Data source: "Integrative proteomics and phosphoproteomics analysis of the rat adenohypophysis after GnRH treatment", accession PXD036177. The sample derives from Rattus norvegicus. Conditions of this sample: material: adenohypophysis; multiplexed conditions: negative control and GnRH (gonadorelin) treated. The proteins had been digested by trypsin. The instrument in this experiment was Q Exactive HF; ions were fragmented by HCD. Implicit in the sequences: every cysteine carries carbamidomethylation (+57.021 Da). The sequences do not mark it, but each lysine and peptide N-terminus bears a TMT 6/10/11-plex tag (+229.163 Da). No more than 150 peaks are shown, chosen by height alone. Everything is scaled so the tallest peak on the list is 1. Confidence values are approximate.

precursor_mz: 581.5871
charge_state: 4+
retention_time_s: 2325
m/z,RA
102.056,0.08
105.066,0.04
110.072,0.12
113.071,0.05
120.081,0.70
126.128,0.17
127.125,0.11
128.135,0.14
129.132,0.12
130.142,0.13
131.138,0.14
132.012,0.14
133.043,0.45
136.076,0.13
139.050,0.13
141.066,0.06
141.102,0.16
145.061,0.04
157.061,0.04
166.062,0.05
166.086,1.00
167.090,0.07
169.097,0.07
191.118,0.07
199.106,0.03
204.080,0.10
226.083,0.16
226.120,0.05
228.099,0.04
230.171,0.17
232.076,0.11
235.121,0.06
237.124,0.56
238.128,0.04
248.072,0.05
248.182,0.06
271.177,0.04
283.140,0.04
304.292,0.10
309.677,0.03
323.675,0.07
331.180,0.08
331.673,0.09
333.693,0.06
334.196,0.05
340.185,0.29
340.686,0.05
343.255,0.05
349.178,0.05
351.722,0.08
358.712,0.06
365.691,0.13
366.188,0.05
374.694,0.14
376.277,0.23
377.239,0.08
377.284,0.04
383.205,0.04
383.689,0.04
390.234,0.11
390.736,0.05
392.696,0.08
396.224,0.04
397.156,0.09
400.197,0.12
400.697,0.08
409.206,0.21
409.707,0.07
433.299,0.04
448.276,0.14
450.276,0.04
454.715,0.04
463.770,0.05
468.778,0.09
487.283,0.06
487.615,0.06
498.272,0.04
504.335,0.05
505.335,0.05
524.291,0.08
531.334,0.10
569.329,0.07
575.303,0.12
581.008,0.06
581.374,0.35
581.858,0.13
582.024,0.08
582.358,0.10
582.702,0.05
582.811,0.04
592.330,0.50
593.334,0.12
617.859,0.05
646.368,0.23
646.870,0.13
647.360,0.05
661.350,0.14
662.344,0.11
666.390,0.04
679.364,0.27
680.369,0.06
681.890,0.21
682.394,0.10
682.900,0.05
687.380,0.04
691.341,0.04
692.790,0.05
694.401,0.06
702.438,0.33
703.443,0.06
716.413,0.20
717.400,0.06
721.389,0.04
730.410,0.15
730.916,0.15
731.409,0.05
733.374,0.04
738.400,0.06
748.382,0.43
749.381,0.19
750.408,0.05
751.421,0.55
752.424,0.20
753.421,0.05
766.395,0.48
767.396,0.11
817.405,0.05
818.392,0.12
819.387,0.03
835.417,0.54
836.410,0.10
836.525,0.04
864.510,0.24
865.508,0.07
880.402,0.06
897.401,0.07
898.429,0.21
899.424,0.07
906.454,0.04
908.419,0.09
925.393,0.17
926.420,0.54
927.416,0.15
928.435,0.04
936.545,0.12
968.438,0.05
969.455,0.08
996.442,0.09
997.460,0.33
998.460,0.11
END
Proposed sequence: ISTYGLPAGGIQPHPQTK
Match confidence: 99%
Molecular formula: C100[13C]8H173N25[15N]2O29
Calculated monoisotopic mass: 2322.3102 Da
Cleavages seen: 11 of 17
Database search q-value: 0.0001
Observed mass: 2322.319 Da
Stretches of unproven order: S2-T3, G10-Q12, P13-H14, P15-T17
Peak identities: imm H (110.072), reporter ion (126.128), reporter ion (127.125), reporter ion (128.135), reporter ion (129.132), reporter ion (130.142), reporter ion (131.138), imm Y (136.076), tag ion (230.171), b1+ (343.255), y4++ (351.722), y1+ (376.277), y6++ (468.778), y12+++ (487.283), y12+++ 13C (487.615), y7-NH3++ (524.291), b3+ (531.334), y9++ (617.859), y10++ (646.368), y10++ 13C (646.870), y11++ (681.890), y11++ 13C (682.394), y11++ 13C2 (682.900), b4+ (694.401), y4+ (702.438), y4+ 13C (703.443), y12++ (730.410), y12++ 13C (730.916), b5+ (751.421), b5+ 13C (752.424), b5+ 13C2 (753.421), b6+ (864.510), b6+ 13C (865.508), y6+ (936.545)